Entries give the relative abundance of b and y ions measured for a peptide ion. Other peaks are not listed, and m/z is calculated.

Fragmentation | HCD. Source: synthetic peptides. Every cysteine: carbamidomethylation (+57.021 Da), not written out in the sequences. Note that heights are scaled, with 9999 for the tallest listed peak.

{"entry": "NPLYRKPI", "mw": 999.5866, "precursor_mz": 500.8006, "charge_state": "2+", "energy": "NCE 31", "ions": [[212.10,857,"b_2"],[229.15,4382,"y_2"],[325.19,1115,"b_3"],[338.71,340,"y_5^2+"],[357.25,254,"y_3"],[386.73,153,"b_6^2+"],[395.25,1404,"y_6^2+"],[443.78,9999,"y_7^2+"],[513.35,1019,"y_4"],[644.35,294,"b_5"],[676.41,7548,"y_5"],[772.45,1671,"b_6"],[789.50,4223,"y_6"],[869.50,152,"b_7"],[886.55,1240,"y_7"]]}

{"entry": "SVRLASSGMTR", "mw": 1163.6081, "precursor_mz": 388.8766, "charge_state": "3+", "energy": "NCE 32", "ions": [[172.11,649,"b_3^2+"],[175.12,6855,"y_1"],[187.11,1085,"b_2"],[276.17,4838,"y_2"],[343.21,4477,"b_3"],[407.21,4370,"y_3"],[456.29,2490,"b_4"],[464.23,9999,"y_4"],[489.76,2480,"y_9^2+"],[527.33,3298,"b_5"],[539.30,743,"y_10^2+"],[551.26,4414,"y_5"],[614.36,2396,"b_6"],[638.29,2018,"y_6"],[758.42,1170,"b_8"],[822.41,975,"y_8"]]}

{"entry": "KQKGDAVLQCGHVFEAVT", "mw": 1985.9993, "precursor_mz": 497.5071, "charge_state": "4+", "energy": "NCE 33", "ions": [[110.07,904,"imm. H"],[120.07,9999,"y_1"],[219.13,367,"y_2"],[257.16,276,"b_2"],[279.16,194,"b_5^2+"],[314.67,148,"b_6^2+"],[364.21,686,"b_7^2+"],[385.26,257,"b_3"],[420.75,590,"b_8^2+"],[441.56,661,"b_12^3+"],[474.58,657,"b_13^3+"],[484.78,327,"b_9^2+"],[523.60,386,"b_14^3+"],[557.30,477,"b_5"],[564.80,125,"b_10^2+"],[566.62,798,"b_15^3+"],[590.30,161,"b_16^3+"],[593.31,100,"b_11^2+"],[628.34,746,"b_6"],[661.84,1350,"b_12^2+"],[711.37,1321,"b_13^2+"],[727.41,886,"b_7"],[784.90,871,"b_14^2+"],[840.49,310,"b_8"],[849.43,2325,"b_15^2+"],[884.94,1553,"b_16^2+"],[968.55,111,"b_9"]]}

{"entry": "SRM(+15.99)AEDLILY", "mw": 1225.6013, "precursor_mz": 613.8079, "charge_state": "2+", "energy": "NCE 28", "ions": [[182.08,7958,"y_1"],[295.17,3398,"y_2"],[353.64,180,"b_6^2+"],[410.19,1451,"b_7^2+"],[466.73,1097,"b_8^2+"],[591.26,200,"b_5"],[706.28,1081,"b_6"],[819.37,5014,"b_7"],[932.45,9999,"b_8"],[1045.53,2224,"b_9"]]}

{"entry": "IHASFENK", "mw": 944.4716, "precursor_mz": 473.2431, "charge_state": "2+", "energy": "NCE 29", "ions": [[147.11,979,"y_1"],[251.15,4960,"b_2"],[261.16,2390,"y_2"],[322.19,1170,"b_3"],[390.20,378,"y_3"],[409.22,293,"b_4"],[416.70,9999,"y_7^2+"],[537.27,467,"y_4"],[556.29,265,"b_5"],[624.30,1625,"y_5"],[685.33,554,"b_6"],[695.34,6713,"y_6"],[799.37,206,"b_7"],[832.39,698,"y_7"]]}

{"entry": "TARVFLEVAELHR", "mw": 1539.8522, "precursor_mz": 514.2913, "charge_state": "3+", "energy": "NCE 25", "ions": [[175.12,825,"y_1"],[277.66,350,"y_4^2+"],[312.18,1229,"y_2"],[313.17,2732,"y_5^2+"],[344.71,606,"b_6^2+"],[362.71,2359,"y_6^2+"],[409.23,2041,"b_7^2+"],[425.26,2113,"y_3"],[427.23,431,"y_7^2+"],[458.77,1661,"b_8^2+"],[494.28,1095,"b_9^2+"],[554.30,4575,"y_4"],[558.81,217,"b_10^2+"],[575.33,1202,"b_5"],[625.34,8129,"y_5"],[683.88,259,"b_12^2+"],[688.41,2374,"b_6"],[724.41,2751,"y_6"],[817.46,9999,"b_7"],[853.45,1117,"y_7"],[916.53,2098,"b_8"],[987.56,424,"b_9"],[1116.60,315,"b_10"],[1229.69,233,"b_11"]]}

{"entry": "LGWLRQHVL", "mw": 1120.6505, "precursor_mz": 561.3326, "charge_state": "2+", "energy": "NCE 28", "ions": [[132.10,414,"y_1"],[171.11,234,"b_2"],[231.17,1345,"y_2"],[357.19,571,"b_3"],[368.23,366,"y_3"],[383.24,106,"y_6^2+"],[446.25,9999,"b_7^2+"],[470.28,62,"b_4"],[476.28,1147,"y_7^2+"],[495.79,7089,"b_8^2+"],[496.29,4458,"y_4"],[504.79,2983,"y_8^2+"],[626.38,363,"b_5"],[652.39,759,"y_5"],[754.44,743,"b_6"],[765.47,853,"y_6"],[891.49,3947,"b_7"],[951.55,330,"y_7"],[1008.57,553,"y_8"]]}

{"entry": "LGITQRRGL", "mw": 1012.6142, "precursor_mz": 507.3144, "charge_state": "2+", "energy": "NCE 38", "ions": [[132.10,377,"y_1"],[171.11,779,"b_2"],[345.22,281,"y_3"],[413.26,294,"b_7^2+"],[422.26,412,"y_7^2+"],[441.77,396,"b_8^2+"],[450.77,9999,"y_8^2+"]]}

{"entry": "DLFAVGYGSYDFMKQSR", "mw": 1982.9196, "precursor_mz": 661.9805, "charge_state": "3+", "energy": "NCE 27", "ions": [[175.12,414,"y_1"],[229.12,2160,"b_2"],[262.15,159,"y_2"],[376.19,2391,"b_3"],[390.21,179,"y_3"],[447.22,2230,"b_4"],[518.30,529,"y_4"],[537.76,161,"y_8^2+"],[546.29,558,"b_5"],[581.27,449,"y_9^2+"],[603.31,107,"b_6"],[609.78,1803,"y_10^2+"],[649.35,174,"y_5"],[691.31,2093,"y_11^2+"],[719.82,9999,"y_12^2+"],[769.36,5698,"y_13^2+"],[796.41,562,"y_6"],[804.88,5122,"y_14^2+"],[878.41,3510,"y_15^2+"],[911.44,431,"y_7"],[1074.50,156,"y_8"],[1161.54,144,"y_9"],[1218.56,568,"y_10"],[1438.64,128,"y_12"]]}

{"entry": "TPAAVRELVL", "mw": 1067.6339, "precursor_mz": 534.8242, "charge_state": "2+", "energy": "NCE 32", "ions": [[132.10,3696,"y_1"],[199.11,2517,"b_2"],[231.17,1498,"y_2"],[270.14,1139,"b_3"],[298.68,128,"b_6^2+"],[341.18,629,"b_4"],[363.20,1142,"b_7^2+"],[419.74,2095,"b_8^2+"],[469.28,654,"b_9^2+"],[484.30,4948,"y_9^2+"],[596.35,227,"b_6"],[629.40,1082,"y_5"],[725.39,1078,"b_7"],[728.47,2673,"y_6"],[799.50,5727,"y_7"],[838.48,3120,"b_8"],[870.54,9999,"y_8"],[937.55,1396,"b_9"],[967.59,1809,"y_9"]]}

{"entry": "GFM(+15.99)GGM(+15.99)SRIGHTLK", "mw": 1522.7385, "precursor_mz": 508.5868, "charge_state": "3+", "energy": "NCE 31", "ions": [[147.11,4550,"y_1"],[205.10,3110,"b_2"],[260.20,729,"y_2"],[352.13,731,"b_3"],[361.24,581,"y_3"],[428.68,397,"b_8^2+"],[555.32,1850,"y_5"],[558.30,1197,"y_10^2+"],[586.81,9999,"y_11^2+"],[660.33,9979,"y_12^2+"]]}

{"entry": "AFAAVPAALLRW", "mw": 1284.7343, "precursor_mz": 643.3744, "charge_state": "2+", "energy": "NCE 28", "ions": [[205.10,84,"y_1"],[219.11,918,"b_2"],[290.15,2002,"b_3"],[361.19,3691,"b_4"],[413.75,865,"y_7^2+"],[460.26,1778,"b_5"],[463.28,148,"y_8^2+"],[474.28,103,"y_3"],[557.31,33,"b_6"],[587.37,120,"y_4"],[628.35,16,"b_7"],[658.40,146,"y_5"],[699.38,34,"b_8"],[729.44,168,"y_6"],[812.47,25,"b_9"],[826.49,9999,"y_7"],[925.55,757,"b_10"],[925.56,757,"y_8"],[996.60,516,"y_9"],[1067.64,597,"y_10"],[1081.65,53,"b_11"]]}

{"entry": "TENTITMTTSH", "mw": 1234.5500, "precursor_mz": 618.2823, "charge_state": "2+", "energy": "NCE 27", "ions": [[156.08,3674,"y_1"],[231.10,5087,"b_2"],[243.11,1058,"y_2"],[344.16,1202,"y_3"],[345.14,1423,"b_3"],[445.20,1837,"y_4"],[446.19,1866,"b_4"],[503.24,179,"y_9^2+"],[559.27,434,"b_5"],[576.24,2214,"y_5"],[677.29,9999,"y_6"],[790.38,4433,"y_7"],[891.42,2414,"y_8"],[892.41,822,"b_8"],[1005.47,6005,"y_9"],[1080.49,220,"b_10"],[1134.51,180,"y_10"]]}

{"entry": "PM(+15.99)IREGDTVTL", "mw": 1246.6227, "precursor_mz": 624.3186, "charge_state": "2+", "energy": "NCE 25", "ions": [[132.10,1567,"y_1"],[233.15,7143,"y_2"],[458.71,3386,"b_8^2+"],[508.25,6142,"b_9^2+"],[558.77,9999,"b_10^2+"],[815.37,1546,"b_7"],[890.46,2213,"y_8"],[916.42,1463,"b_8"],[1015.49,9452,"b_9"],[1116.54,1247,"b_10"]]}